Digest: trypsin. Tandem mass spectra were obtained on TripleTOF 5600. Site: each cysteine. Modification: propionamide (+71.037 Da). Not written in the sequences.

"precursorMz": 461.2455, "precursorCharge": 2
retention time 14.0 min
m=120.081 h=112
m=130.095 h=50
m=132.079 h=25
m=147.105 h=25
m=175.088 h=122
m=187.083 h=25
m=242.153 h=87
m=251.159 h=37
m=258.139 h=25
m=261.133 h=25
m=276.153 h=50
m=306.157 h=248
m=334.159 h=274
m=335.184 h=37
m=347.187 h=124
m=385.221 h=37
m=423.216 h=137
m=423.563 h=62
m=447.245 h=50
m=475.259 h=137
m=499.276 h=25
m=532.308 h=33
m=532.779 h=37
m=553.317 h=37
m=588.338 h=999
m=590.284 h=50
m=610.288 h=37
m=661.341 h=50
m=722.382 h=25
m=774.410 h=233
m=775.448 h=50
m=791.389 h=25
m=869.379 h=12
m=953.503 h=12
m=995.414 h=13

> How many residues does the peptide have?
It has 7 residues.

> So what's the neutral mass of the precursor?
920.476 Da, where the mass equals 2 times (m/z − 1.00728).

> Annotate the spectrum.
* 120.081 = immonium F
* 242.153 = LQ internal
* 276.153 = y2
* 306.157 = a2
* 334.159 = b2
* 347.187 = y3
* 447.245 = b3
* 475.259 = y4
* 588.338 = y5
* 774.410 = y6

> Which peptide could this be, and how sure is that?
FWLQAEK
P(correct): 99%

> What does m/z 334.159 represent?
Peak m/z 334.159 -> b2: the first 2 residues (FW), charge 1+.

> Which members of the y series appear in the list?
y2, y3, y4, y5 and y6.

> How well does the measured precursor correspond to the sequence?
The expected m/z is 461.2451, making the error +0.9 ppm.